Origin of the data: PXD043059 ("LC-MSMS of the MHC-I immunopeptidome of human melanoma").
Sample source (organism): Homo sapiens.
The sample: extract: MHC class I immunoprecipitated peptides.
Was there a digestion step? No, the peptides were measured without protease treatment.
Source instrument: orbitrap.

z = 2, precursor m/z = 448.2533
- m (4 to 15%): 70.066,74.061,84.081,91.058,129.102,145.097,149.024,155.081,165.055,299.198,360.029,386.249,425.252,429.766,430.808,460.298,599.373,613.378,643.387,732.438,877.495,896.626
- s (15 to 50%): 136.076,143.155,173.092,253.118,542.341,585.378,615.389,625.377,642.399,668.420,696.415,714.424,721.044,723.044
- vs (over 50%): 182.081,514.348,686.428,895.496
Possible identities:
1) RTKGVTAY | 0.95
PTMs: none | Formula: C39H66N12O12 | Precursor error: -0.3 ppm | Cleavages seen: 4 of 7 | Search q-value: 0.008 | Protein match: Alpha-2,8-sialyltransferase 8F (ST8SIA6, P61647) | Neutral mass: 894.492 Da | Residues whose order the peaks leave open: R1-K3, G4-V5
Fragment ions:
74.061  immonium T
84.081  immonium K-NH3
136.076  immonium Y
182.081  y1
253.118  y2
386.249  b3
514.348  a5
542.341  b5
615.389  a6
625.377  b6-H2O
643.387  b6
686.428  a7
696.415  b7-H2O
714.424  b7
895.496  prec